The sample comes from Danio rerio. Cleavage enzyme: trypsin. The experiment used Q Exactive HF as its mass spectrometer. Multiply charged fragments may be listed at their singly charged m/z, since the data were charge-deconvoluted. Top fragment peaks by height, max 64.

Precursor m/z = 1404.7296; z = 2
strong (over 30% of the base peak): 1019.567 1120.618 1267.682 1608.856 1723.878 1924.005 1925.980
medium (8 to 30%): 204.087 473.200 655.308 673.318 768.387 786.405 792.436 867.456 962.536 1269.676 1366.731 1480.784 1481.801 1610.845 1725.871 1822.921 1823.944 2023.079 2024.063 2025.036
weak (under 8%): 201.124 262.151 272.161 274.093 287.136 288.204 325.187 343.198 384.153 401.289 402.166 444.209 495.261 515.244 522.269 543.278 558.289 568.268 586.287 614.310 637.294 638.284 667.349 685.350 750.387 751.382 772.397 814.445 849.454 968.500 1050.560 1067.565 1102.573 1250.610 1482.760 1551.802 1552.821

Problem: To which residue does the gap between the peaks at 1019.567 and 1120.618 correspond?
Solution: They sit 101.051 apart, and that matches threonine (T) (residue mass 101.048).

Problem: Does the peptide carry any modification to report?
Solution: No modifications to list.

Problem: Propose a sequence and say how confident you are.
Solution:
  SIAAGGTDIVTVDGANVFTGGLNNYLLR (99%)

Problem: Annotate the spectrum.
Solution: 288.204 -> y2+ | 401.289 -> y3+ | 792.436 -> y6+ | 962.536 -> y8+ | 1019.567 -> y9+ | 1120.618 -> y10+ | 1267.682 -> y11+ | 1480.784 -> y13+ | 1608.856 -> y15+ | 1723.878 -> y16+ | 1924.005 -> y18+ | 2023.079 -> y19+ | 201.124 -> b2+ | 272.161 -> b3+ | 343.198 -> b4+ | 558.289 -> b7+ | 673.318 -> b8+ | 786.405 -> b9+ | 325.187 -> b4-H2O+ | 655.308 -> b8-H2O+ | 768.387 -> b9-H2O+ | 867.456 -> b10-H2O+ | 968.500 -> b11-H2O+ | 1067.565 -> b12-H2O+ | 287.136 -> internal-AGGT

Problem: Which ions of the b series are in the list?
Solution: b2, b3, b4, b7, b8 and b9.

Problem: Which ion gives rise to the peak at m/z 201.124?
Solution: The peak at m/z 201.124 is b2+: the first 2 residues (SI), charge 1+.

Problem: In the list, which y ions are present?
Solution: y2, y3, y6, y8, y9, y10, y11, y13, y15, y16, y18 and y19.